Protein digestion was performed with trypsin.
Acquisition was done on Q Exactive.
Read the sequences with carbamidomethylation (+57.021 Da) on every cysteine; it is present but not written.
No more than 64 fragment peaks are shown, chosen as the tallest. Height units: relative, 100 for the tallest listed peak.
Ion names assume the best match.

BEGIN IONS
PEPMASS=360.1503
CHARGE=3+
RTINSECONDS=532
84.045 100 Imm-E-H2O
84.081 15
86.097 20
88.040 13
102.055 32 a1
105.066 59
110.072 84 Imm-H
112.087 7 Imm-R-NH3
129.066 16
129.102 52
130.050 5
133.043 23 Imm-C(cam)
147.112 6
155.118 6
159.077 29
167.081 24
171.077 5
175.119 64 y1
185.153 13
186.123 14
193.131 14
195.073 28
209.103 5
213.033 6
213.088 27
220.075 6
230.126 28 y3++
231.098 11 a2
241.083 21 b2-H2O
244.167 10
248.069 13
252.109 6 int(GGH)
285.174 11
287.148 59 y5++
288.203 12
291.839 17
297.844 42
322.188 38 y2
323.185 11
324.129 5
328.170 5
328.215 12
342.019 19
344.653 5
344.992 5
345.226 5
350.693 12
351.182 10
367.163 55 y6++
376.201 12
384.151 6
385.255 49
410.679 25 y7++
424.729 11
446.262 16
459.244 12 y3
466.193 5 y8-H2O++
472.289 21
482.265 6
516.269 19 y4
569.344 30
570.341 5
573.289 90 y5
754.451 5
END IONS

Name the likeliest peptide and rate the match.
{"EESCGGHFR": 0.99}
Probable second peptide in the scan: DAHGKPSPLR (3+, m/z 359.86): y2 288.203 | b3 324.129 | y3 385.255 | y4 472.289 | y7 754.451